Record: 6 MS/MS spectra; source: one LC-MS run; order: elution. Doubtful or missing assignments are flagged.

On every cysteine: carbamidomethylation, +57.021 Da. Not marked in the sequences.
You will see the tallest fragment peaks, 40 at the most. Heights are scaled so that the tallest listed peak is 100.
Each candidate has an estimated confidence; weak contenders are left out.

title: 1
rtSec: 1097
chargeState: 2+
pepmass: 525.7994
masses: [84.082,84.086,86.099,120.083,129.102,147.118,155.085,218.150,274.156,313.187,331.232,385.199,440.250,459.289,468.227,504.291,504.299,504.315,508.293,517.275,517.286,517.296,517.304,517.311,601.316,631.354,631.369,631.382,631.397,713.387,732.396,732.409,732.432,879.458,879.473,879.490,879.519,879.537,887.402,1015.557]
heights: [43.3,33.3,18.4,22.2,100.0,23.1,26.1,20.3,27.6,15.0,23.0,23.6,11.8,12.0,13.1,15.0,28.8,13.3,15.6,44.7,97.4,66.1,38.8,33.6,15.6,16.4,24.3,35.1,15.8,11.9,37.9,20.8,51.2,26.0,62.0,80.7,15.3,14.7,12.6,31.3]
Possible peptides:
1) (+43.01)-KFTTAQLAK (90%)
Modified residues: carbamylation on the N-terminus
Calculated monoisotopic mass: 1049.5869 Da
Mass error: -2.6 ppm
Intensity explained: 43%
Marked peaks: y2 = 218.150; y3 = 331.232; y4 = 459.289; y6 = 631.382; y7 = 732.432; y8 = 879.490; y8^2 = 440.250; y1-18 = 129.102; prec-17^2 = 517.286; AQL internal = 313.187; immonium K-17 = 84.082; immonium L/I = 86.099; immonium F = 120.083

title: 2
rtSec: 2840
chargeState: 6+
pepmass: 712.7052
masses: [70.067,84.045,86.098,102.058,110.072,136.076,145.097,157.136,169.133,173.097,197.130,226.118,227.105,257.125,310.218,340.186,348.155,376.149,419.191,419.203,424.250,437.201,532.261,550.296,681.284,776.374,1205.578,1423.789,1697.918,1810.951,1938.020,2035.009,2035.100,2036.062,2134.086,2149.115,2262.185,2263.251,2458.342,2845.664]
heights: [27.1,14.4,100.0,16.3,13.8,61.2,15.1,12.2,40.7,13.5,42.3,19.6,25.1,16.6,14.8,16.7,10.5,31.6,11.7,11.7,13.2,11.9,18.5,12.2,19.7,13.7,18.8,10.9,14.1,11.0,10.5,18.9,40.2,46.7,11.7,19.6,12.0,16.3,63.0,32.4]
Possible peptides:
1) ATYTLPELPYDYAALEPVINPQIIELHHDKHHAAYVK with an M+1 precursor (50%)
2) ATYTLPELPYDYAALEPVIN(+0.98)PQIIELHHDKHHAAYVK (5%)
Either deamidation, or the instrument picked a heavier isotope.
Marked peaks for the leading candidate: y14 = 1697.918; y15 = 1810.951; y17 = 2036.062; y19 = 2263.251; b4 = 437.201; b5 = 550.296; b7 = 776.374; b4-18 = 419.191; a2 = 145.097; LPE internal = 340.186; PYD internal = 376.149; PVIN internal = 424.250; PYDYAA internal = 681.284; immonium P = 70.067; immonium E-18 = 84.045; immonium L/I = 86.098; immonium H = 110.072; immonium Y = 136.076

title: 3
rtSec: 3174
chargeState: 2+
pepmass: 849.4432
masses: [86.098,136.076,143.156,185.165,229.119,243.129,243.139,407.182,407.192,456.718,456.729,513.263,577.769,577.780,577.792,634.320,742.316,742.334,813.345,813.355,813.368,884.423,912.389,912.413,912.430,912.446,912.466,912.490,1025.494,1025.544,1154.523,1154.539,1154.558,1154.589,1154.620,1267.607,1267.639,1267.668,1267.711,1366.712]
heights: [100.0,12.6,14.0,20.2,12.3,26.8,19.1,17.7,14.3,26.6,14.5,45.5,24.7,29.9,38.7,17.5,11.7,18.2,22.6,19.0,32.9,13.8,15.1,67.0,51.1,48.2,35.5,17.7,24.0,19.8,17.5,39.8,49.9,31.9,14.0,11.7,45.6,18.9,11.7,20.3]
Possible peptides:
1) RGDNAPMAVIELVEAL (75%)
Marked peaks: b7 = 742.334; b8 = 813.368; b8^2 = 407.192; b9 = 912.430; b9^2 = 456.718; b10^2 = 513.263; b11 = 1154.558; b11^2 = 577.780; b12 = 1267.639; b12^2 = 634.320; b13 = 1366.712; VE internal = 229.119; immonium L/I = 86.098

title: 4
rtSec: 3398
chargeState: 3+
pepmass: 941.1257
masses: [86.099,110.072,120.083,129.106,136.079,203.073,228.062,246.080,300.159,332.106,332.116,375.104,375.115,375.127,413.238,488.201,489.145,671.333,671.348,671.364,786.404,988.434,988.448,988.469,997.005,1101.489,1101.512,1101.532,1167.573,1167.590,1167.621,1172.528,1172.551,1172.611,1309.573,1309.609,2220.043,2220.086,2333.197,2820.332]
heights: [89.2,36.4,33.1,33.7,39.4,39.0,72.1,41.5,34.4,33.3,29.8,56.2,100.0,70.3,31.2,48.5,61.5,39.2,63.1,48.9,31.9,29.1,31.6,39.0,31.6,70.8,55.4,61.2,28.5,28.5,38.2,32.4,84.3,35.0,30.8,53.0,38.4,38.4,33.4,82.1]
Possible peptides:
1) (+43.01)-SDELLDIALKLEEHALSDDYFVSR (40%)
Marked peaks: y5 = 671.348; y8 = 988.434; y9 = 1101.512; y10 = 1172.551; y11 = 1309.609; y17^2 = 997.005; y20^2 = 1167.590; b3 = 375.115; b4 = 488.201; b2-18 = 228.062; LDIA internal = 413.238; immonium L/I = 86.099; immonium H = 110.072; immonium F = 120.083

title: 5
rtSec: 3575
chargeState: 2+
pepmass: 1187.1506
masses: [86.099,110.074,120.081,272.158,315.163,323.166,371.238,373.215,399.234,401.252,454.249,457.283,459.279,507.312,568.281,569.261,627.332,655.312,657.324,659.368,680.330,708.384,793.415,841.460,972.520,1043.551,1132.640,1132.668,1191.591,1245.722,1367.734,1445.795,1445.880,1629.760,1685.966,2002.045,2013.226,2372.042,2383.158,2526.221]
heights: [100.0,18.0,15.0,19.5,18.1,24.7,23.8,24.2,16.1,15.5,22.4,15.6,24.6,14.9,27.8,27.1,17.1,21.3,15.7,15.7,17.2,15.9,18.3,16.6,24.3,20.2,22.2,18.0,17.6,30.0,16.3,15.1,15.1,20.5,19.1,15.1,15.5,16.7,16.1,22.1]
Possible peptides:
1) SALENAASIASLLLTTETLVVEK (60%)
Marked peaks: y10 = 1132.640; y11 = 1245.722; b3 = 272.158; b7 = 657.324; b6-18 = 568.281; b6-17 = 569.261; immonium L/I = 86.099

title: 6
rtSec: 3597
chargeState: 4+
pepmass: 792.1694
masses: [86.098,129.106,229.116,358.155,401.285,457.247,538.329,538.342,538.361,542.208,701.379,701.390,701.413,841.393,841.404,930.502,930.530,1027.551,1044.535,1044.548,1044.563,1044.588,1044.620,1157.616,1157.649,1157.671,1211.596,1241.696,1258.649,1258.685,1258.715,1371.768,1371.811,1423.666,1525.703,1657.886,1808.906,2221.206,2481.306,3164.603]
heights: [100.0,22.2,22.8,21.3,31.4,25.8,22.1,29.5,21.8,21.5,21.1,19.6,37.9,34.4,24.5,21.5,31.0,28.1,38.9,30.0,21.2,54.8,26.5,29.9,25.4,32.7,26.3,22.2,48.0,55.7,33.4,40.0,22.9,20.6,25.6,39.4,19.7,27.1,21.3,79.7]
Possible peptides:
1) (+43.01)-TMEHLGLKEEIEDILITLNTQYHLIR (30%)
Marked peaks: y3 = 401.285; y4 = 538.342; y5 = 701.413; y7 = 930.502; y8 = 1044.563; y9 = 1157.649; y10 = 1258.685; y11 = 1371.768; b4 = 542.208; b10 = 1211.596; b14^2 = 841.404; y7-17^2 = 457.247; y8-17 = 1027.551; immonium L/I = 86.098

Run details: Sample origin: Streptomyces globisporus. Streptomyces isolates from the rhizosphere of wild medicinal plants are screened for novel bioactive compounds, with shotgun proteomics used to support discovery and characterization. Isolates were grown in ISP-4 broth for three days and their intracellular proteins were profiled. Experimental condition: material: mycelium; setting: rhizosphere isolate of wild medicinal plants; medium: ISP-4 broth; time: 3 days growth; extract: intracellular proteins, tryptic digest. Digestion: trypsin. The mass spectrometer was TripleTOF 5600.